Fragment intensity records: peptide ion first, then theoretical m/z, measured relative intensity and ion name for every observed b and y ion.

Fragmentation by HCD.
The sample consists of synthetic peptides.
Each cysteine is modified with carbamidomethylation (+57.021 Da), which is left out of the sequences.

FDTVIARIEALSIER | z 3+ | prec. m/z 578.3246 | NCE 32
175.119,7.0 y1
263.103,23.0 b2
304.162,2.0 y2
364.150,9.0 b3
504.278,8.0 y4
543.817,4.0 y9 2+
579.336,27.0 y10 2+
617.362,4.0 y5
635.878,92.0 y11 2+
685.412,43.0 y12 2+
688.399,7.0 y6
735.936,100.0 y13 2+
793.449,48.0 y14 2+
817.441,4.0 y7
930.525,4.0 y8

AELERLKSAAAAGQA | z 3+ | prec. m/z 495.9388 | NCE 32
201.087,100.0 b2
218.114,4.0 y2
275.135,2.0 y3
314.171,6.0 b3
420.751,3.0 b7 2+
443.214,1.0 b4
464.267,2.0 b8 2+
499.785,6.0 b9 2+
535.304,16.0 b10 2+
570.822,40.0 b11 2+
599.315,19.0 b5
606.341,18.0 b12 2+
634.852,14.0 b13 2+
643.365,44.0 y13 2+
698.881,7.0 b14 2+
712.399,13.0 b6
840.494,10.0 b7
927.526,2.0 b8
998.563,5.0 b9
1069.600,5.0 b10
1140.637,2.0 b11

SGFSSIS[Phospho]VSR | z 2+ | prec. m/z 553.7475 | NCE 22
145.061,7.0 b2
175.119,6.0 y1
262.151,13.0 y2
292.129,45.0 b3
361.219,7.0 y3
379.161,20.0 b4
408.187,8.0 y7 2+
466.193,7.0 b5
481.721,49.0 y8 2+
510.232,8.0 y9 2+
528.218,37.0 y4
579.277,5.0 b6
641.302,19.0 y5
728.334,48.0 y6
815.366,100.0 y7
962.434,7.0 y8

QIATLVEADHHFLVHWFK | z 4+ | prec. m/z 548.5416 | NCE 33
147.113,26.0 y1
242.150,19.0 b2
294.181,36.0 y2
309.163,5.0 y4 2+
414.235,4.0 b4
417.558,6.0 y9 3+
480.261,46.0 y3
527.319,3.0 b5
539.780,16.0 b10 2+
555.616,15.0 y13 3+
557.303,48.0 y8 2+
617.319,48.0 y4
625.833,45.0 y9 2+
683.346,19.0 y10 2+
716.388,28.0 y5
718.865,55.0 y11 2+
783.386,100.0 y12 2+
829.472,19.0 y6
832.920,78.0 y13 2+
889.462,17.0 y14 2+
939.986,4.0 y15 2+
976.540,31.0 y7
1113.599,22.0 y8

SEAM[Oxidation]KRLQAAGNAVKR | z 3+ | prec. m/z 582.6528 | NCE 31
175.119,45.0 y1
217.082,70.0 b2
288.119,25.0 b3
358.214,5.0 y7 2+
360.179,5.0 b6 2+
393.733,5.0 y8 2+
402.282,5.0 y3
435.154,5.0 b4
473.319,10.0 y4
480.750,10.0 b8 2+
516.269,15.0 b9 2+
551.787,15.0 b10 2+
587.362,10.0 y5
592.355,35.0 y11 2+
644.384,45.0 y6
656.402,50.0 y12 2+
672.838,10.0 b13 2+
715.421,30.0 y7
722.372,5.0 b14 2+
729.920,30.0 y13 2+
765.438,100.0 y14 2+
786.458,30.0 y8

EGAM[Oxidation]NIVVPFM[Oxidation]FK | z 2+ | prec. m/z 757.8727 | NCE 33
147.113,2.0 y1
187.071,2.0 b2
258.108,7.0 b3
294.181,6.0 y2
405.144,8.0 b4
441.217,11.0 y3
519.187,4.0 b5
588.285,6.0 y4
632.271,5.0 b6
685.338,100.0 y5
731.339,4.0 b7
784.406,27.0 y6
830.408,1.0 b8
883.475,32.0 y7
996.559,6.0 y8
1110.602,5.0 y9

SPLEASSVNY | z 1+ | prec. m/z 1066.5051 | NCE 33
185.092,22.0 b2
296.124,19.0 y2
298.176,39.0 b3
395.193,2.0 y3
427.219,92.0 b4
498.256,100.0 b5
569.257,2.0 y5
585.288,30.0 b6
640.294,3.0 y6
672.320,15.0 b7
771.388,7.0 b8
885.431,5.0 b9

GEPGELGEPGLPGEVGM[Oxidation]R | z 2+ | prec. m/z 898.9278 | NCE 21
284.124,3.0 b3
379.176,2.0 y3
470.188,3.0 b5
478.244,1.0 y4
583.272,13.0 b6
640.294,3.0 b7
664.337,1.0 y13 2+
761.361,19.0 y7
769.336,26.0 b8
805.896,100.0 y16 2+
1028.519,36.0 y10
1036.495,12.0 b11
1157.562,2.0 y11
1214.583,9.0 y12
1327.667,4.0 y13

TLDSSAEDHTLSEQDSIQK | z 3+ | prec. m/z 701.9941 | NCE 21
215.139,27.0 b2
330.166,6.0 b3
417.198,2.0 b4
475.287,1.0 y4
700.836,2.0 y12 2+
718.373,1.0 y6
765.358,2.0 y13 2+
800.876,5.0 y14 2+
844.392,7.0 y15 2+
847.416,1.0 y7
887.908,15.0 y16 2+
934.448,3.0 y8
945.422,100.0 y17 2+
1001.964,2.0 y18 2+

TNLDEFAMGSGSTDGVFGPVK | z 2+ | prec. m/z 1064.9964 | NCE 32
147.113,6.0 y1
216.098,38.0 b2
329.182,9.0 b3
343.234,11.0 y3
400.255,34.0 y4
444.209,13.0 b4
547.324,44.0 y5
573.251,10.0 b5
646.392,4.0 y6
703.414,42.0 y7
720.320,8.0 b6
791.357,14.0 b7
818.441,7.0 y8
919.488,10.0 y9
922.398,5.0 b8
1006.520,11.0 y10
1063.542,37.0 y11
1150.574,26.0 y12
1207.595,100.0 y13
1338.636,60.0 y14
1409.673,47.0 y15
1556.741,18.0 y16
1685.784,4.0 y17
1800.811,3.0 y18

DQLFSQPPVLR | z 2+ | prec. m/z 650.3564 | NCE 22
175.119,3.0 y1
244.093,62.0 b2
288.203,4.0 y2
357.177,56.0 b3
472.272,1.0 y8 2+
484.324,4.0 y4
504.245,23.0 b4
528.814,8.0 y9 2+
581.377,100.0 y5
591.277,8.0 b5
709.436,16.0 y6
719.336,16.0 b6
796.468,53.0 y7
943.536,45.0 y8
1056.620,18.0 y9

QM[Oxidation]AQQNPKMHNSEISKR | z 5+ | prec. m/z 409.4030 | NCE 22
175.119,5.0 y1
195.627,2.0 y3 2+
252.169,7.0 y4 2+
276.101,4.0 b2
303.214,3.0 y2
316.690,2.0 y5 2+
347.138,7.0 b3
360.206,13.0 y6 2+
367.854,5.0 y9 3+
390.246,18.0 y3
417.227,31.0 y7 2+
442.201,4.0 b11 3+
442.903,100.0 y11 3+
480.917,24.0 y12 3+
485.757,10.0 y8 2+
503.330,8.0 y4
523.604,31.0 y13 3+
551.277,9.0 y9 2+
566.290,15.0 y14 3+
589.969,5.0 y15 3+
603.255,3.0 b5
615.325,4.0 y10 2+
632.373,5.0 y5
663.851,17.0 y11 2+
719.405,4.0 y6

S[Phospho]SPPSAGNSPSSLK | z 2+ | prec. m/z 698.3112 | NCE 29
147.113,2.0 y1
260.197,1.0 y2
352.090,1.0 b3
522.770,4.0 y11 2+
531.314,3.0 y5
571.296,100.0 y12 2+
614.812,1.0 y13 2+
618.346,2.0 y6
732.389,1.0 y7
789.410,7.0 y8
860.447,4.0 y9
947.479,3.0 y10
1044.532,36.0 y11
1141.585,1.0 y12